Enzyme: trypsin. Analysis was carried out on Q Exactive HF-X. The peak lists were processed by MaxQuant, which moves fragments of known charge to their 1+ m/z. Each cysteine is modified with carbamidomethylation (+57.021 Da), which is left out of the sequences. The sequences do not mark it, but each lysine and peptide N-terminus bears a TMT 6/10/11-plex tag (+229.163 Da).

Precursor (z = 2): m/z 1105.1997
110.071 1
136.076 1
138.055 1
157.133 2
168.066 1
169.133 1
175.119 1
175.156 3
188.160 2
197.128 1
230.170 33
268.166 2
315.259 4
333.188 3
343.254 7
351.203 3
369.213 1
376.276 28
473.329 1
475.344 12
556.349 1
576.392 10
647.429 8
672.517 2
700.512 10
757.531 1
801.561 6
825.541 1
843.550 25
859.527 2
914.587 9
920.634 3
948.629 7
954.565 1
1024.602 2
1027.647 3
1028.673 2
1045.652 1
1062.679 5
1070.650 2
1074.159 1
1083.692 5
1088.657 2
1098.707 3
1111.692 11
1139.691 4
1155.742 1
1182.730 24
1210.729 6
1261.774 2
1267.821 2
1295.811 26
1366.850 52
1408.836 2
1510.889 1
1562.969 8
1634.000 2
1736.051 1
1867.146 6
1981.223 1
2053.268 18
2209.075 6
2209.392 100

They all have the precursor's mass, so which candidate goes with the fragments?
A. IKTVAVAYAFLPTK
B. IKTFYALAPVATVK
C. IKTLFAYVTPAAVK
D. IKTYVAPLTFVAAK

B
Counting the matched b and y ions gives 6 for A, 20 for B, 9 for C and 6 for D.

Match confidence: very strong, 99%
Peak annotations:
immonium Y 136.08
int(PV-CO) 169.13
int(PV) 197.13
intact tag 230.17
int(APV) 268.17
a1 315.26
b1 343.25
int(PVAT) 369.21
y1 376.28
y2 475.34
y3 576.39
y4 647.43
a2 672.52
b2 700.51
b3 801.56
y6-H2O 825.54
y6 843.55
b12-NH3 2+ 859.53
y7 914.59
a4 920.63
b4 948.63
a5 1083.69
y9 1098.71
b5 1111.69
b6 1182.73
y10 1261.77
a7 1267.82
b7 1295.81
b8 1366.85
y11 1408.84
b10 1562.97
b11 1634.00
y13 1867.15
prec 2209.39